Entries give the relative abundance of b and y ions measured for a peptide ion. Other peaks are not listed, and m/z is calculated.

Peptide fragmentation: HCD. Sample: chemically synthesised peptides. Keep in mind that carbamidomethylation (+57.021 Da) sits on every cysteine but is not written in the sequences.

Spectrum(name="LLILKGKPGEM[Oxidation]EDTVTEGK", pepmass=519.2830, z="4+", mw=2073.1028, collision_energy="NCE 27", mz=np.array([147.113, 204.134, 217.616, 227.175, 267.150, 333.177, 340.259, 434.225, 453.344, 480.930, 514.613, 533.293, 616.652, 634.341, 663.378, 720.892, 771.416]), i=np.array([0.089, 0.205, 0.119, 0.199, 0.056, 0.098, 0.108, 1.000, 0.046, 0.055, 0.072, 0.258, 0.046, 0.122, 0.044, 0.305, 0.392]), label=["y1", "y2", "y4^2", "b2", "y5^2", "y3", "b3", "y4", "b4", "b13^3", "b14^3", "y5", "y17^3", "y6", "b12^2", "b13^2", "b14^2"])

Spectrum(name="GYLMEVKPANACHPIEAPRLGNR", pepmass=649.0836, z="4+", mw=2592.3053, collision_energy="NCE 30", mz=np.array([221.092, 289.162, 334.176, 392.233, 420.570, 513.296, 535.607, 561.823, 591.637, 630.352, 634.336, 667.358, 693.328, 710.367, 710.373, 712.356, 745.886, 754.053, 791.747, 886.952]), i=np.array([0.487, 0.082, 0.501, 0.227, 0.150, 0.053, 0.059, 1.000, 0.831, 0.267, 0.710, 0.225, 0.111, 0.407, 0.407, 0.068, 0.146, 0.838, 0.257, 1.000]), label=["b2", "y2", "b3", "y7^2", "y11^3", "y9^2", "y14^3", "y10^2", "y16^3", "y11^2", "y17^3", "y18^3", "b6", "y12^2", "y19^3", "b19^3", "y13^2", "y20^3", "y21^3", "y16^2"])

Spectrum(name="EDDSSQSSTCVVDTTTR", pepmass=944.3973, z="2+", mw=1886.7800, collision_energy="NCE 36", mz=np.array([175.119, 245.077, 276.167, 360.104, 377.214, 447.136, 478.262, 534.168, 593.289, 662.226, 692.357, 791.426, 951.456, 1052.504, 1139.536, 1226.568, 1354.627, 1441.659, 1528.691]), i=np.array([0.237, 0.080, 0.089, 0.112, 0.188, 0.063, 1.000, 0.043, 0.540, 0.016, 0.500, 0.275, 0.418, 0.454, 0.635, 0.917, 0.213, 0.166, 0.049]), label=["y1", "b2", "y2", "b3", "y3", "b4", "y4", "b5", "y5", "b6", "y6", "y7", "y8", "y9", "y10", "y11", "y12", "y13", "y14"])

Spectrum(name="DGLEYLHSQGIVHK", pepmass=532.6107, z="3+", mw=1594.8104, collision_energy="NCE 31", mz=np.array([147.113, 173.056, 284.172, 286.140, 383.240, 415.182, 453.251, 496.324, 509.793, 553.346, 591.325, 655.846, 681.404, 712.388, 740.899, 768.436, 905.495, 1018.579]), i=np.array([0.121, 0.165, 0.177, 0.200, 0.069, 0.039, 0.377, 0.011, 0.230, 0.080, 0.578, 1.000, 0.042, 0.168, 0.051, 0.193, 0.114, 0.021]), label=["y1", "b2", "y2", "b3", "y3", "b4", "y8^2", "y4", "y9^2", "y5", "y10^2", "y11^2", "y6", "y12^2", "y13^2", "y7", "y8", "y9"])

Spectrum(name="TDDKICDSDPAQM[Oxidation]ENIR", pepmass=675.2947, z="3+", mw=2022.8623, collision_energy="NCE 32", mz=np.array([175.119, 217.082, 288.203, 332.109, 339.666, 402.246, 403.695, 424.676, 439.213, 460.204, 468.192, 487.740, 525.706, 531.289, 573.288, 609.751, 678.324, 733.319, 747.298, 806.383, 848.345, 877.420, 904.401, 935.378, 974.472, 1050.404, 1089.499, 1218.494]), i=np.array([0.170, 0.233, 0.075, 0.093, 0.017, 0.154, 0.101, 0.044, 0.028, 0.145, 0.022, 1.000, 0.118, 0.321, 0.342, 0.012, 0.513, 0.114, 0.042, 0.619, 0.121, 0.305, 0.018, 0.067, 0.339, 0.700, 0.026, 0.067]), label=["y1", "b2", "y2", "b3", "y5^2", "y3", "y6^2", "b7^2", "y7^2", "b4", "b8^2", "y8^2", "b9^2", "y4", "b5", "b11^2", "y5", "b6", "b13^2", "y6", "b7", "y7", "y15^2", "b8", "y8", "b9", "y9", "b11"])

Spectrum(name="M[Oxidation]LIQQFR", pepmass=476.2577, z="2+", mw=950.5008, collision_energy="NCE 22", mz=np.array([175.119, 261.127, 289.656, 322.187, 346.198, 374.211, 402.740, 450.246, 502.269, 578.305, 630.328, 691.389, 777.396, 804.473]), i=np.array([0.092, 0.487, 0.013, 0.154, 0.075, 0.526, 0.010, 0.264, 0.062, 0.964, 0.033, 1.000, 0.025, 0.120]), label=["y1", "b2", "y4^2", "y2", "y5^2", "b3", "y6^2", "y3", "b4", "y4", "b5", "y5", "b6", "y6"])

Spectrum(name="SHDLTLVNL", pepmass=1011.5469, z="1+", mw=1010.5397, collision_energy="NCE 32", mz=np.array([225.098, 246.145, 340.125, 345.213, 453.209, 554.257, 667.341, 766.409, 880.452]), i=np.array([0.541, 0.033, 1.000, 0.024, 0.601, 0.751, 0.778, 0.549, 0.125]), label=["b2", "y2", "b3", "y3", "b4", "b5", "b6", "b7", "b8"])

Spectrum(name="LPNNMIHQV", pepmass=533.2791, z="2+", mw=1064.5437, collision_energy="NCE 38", mz=np.array([118.086, 211.144, 246.145, 325.187, 383.204, 410.710, 439.230, 476.737, 570.270, 683.354, 741.371, 820.413, 855.414, 952.467]), i=np.array([0.104, 0.118, 0.235, 0.016, 1.000, 0.075, 0.071, 0.253, 0.330, 0.067, 0.166, 0.060, 0.292, 0.097]), label=["y1", "b2", "y2", "b3", "y3", "b7^2", "b4", "y8^2", "b5", "b6", "y6", "b7", "y7", "y8"])

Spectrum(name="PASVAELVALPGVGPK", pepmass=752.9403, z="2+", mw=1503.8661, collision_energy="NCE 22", mz=np.array([147.113, 169.097, 244.166, 256.129, 301.187, 355.198, 400.255, 426.235, 457.277, 554.330, 555.277, 667.414, 668.361, 668.895, 738.451, 767.430, 837.519, 838.467, 950.603, 951.551, 1079.646, 1150.683, 1204.694, 1249.751, 1336.783, 1407.821]), i=np.array([0.014, 0.097, 0.046, 0.120, 0.202, 0.231, 0.014, 0.259, 0.022, 1.000, 0.198, 0.562, 0.430, 0.012, 0.899, 0.562, 0.596, 0.535, 0.227, 0.406, 0.177, 0.192, 0.034, 0.028, 0.045, 0.011]), label=["y1", "b2", "y2", "b3", "y3", "b4", "y4", "b5", "y5", "y6", "b6", "y7", "b7", "y14^2", "y8", "b8", "y9", "b9", "y10", "b10", "y11", "y12", "b13", "y13", "y14", "y15"])

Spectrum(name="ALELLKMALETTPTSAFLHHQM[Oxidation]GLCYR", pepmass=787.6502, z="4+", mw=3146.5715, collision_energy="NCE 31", mz=np.array([175.119, 185.128, 314.171, 427.255, 435.760, 492.302, 498.213, 540.339, 540.739, 556.823, 579.605, 607.347, 609.269, 611.297, 611.956, 645.638, 665.811, 668.318, 739.345, 774.864, 778.416, 799.475, 818.380, 846.435, 868.903, 870.512, 917.430, 943.412, 967.954, 983.596, 988.491, 1018.477, 1080.471, 1082.999, 1112.638, 1213.686, 1217.530, 1314.734]), i=np.array([0.067, 0.268, 0.209, 0.174, 0.023, 0.012, 0.028, 0.085, 0.047, 0.045, 0.017, 0.019, 0.069, 0.018, 0.516, 0.070, 0.053, 0.034, 0.076, 0.071, 0.022, 0.093, 0.189, 0.021, 0.180, 0.139, 1.000, 0.060, 0.116, 0.095, 0.033, 0.085, 0.080, 0.036, 0.108, 0.034, 0.042, 0.035]), label=["y1", "b2", "b3", "b4", "b8^2", "b9^2", "y3", "b5", "y8^2", "b10^2", "y14^3", "b11^2", "y9^2", "y4", "y15^3", "y16^3", "y10^2", "y5", "y11^2", "y12^2", "b21^3", "b7", "y13^2", "b23^3", "y14^2", "b8", "y15^2", "y7", "y16^2", "b9", "y25^3", "y17^2", "y8", "y18^2", "b10", "b11", "y9", "b12"])

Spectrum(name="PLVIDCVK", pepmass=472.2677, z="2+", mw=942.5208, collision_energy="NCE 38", mz=np.array([147.113, 211.144, 246.181, 310.213, 406.212, 521.239, 634.323, 733.391, 846.475]), i=np.array([1.000, 0.453, 0.188, 0.117, 0.170, 0.145, 0.176, 0.241, 0.177]), label=["y1", "b2", "y2", "b3", "y3", "y4", "y5", "y6", "y7"])

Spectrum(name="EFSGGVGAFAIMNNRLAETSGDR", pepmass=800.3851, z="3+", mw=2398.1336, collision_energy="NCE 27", mz=np.array([175.119, 277.118, 478.193, 616.803, 682.323, 738.865, 774.383, 847.918, 848.411, 868.433, 883.436, 911.947, 961.481, 989.992, 1018.503, 1062.019]), i=np.array([0.060, 0.080, 0.016, 0.035, 0.091, 0.076, 0.227, 0.286, 0.227, 0.027, 0.151, 1.000, 0.129, 0.121, 0.219, 0.431]), label=["y1", "b2", "b5", "y11^2", "y12^2", "y13^2", "y14^2", "y15^2", "y8", "b17^2", "y16^2", "y17^2", "y18^2", "y19^2", "y20^2", "y21^2"])

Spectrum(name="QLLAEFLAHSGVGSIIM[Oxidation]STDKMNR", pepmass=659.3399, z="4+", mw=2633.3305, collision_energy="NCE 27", mz=np.array([175.119, 242.150, 355.234, 583.619, 607.298, 644.992, 684.834, 694.015, 734.368, 737.030, 760.709, 762.879, 798.403, 806.395, 836.098, 874.925, 910.443]), i=np.array([0.052, 0.160, 0.098, 0.083, 0.146, 0.151, 0.076, 0.395, 0.083, 0.511, 1.000, 0.102, 0.836, 0.220, 0.137, 0.163, 0.088]), label=["y1", "b2", "b3", "y16^3", "y17^3", "y18^3", "y12^2", "y19^3", "y13^2", "y20^3", "y21^3", "y14^2", "y22^3", "y15^2", "y23^3", "y16^2", "y17^2"])

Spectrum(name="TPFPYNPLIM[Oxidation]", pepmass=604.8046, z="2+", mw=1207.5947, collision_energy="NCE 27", mz=np.array([166.053, 279.137, 346.176, 489.274, 720.335, 817.388, 930.472, 1043.556]), i=np.array([1.000, 0.564, 0.053, 0.186, 0.803, 0.063, 0.801, 0.432]), label=["y1", "y2", "b3", "y4", "b6", "b7", "b8", "b9"])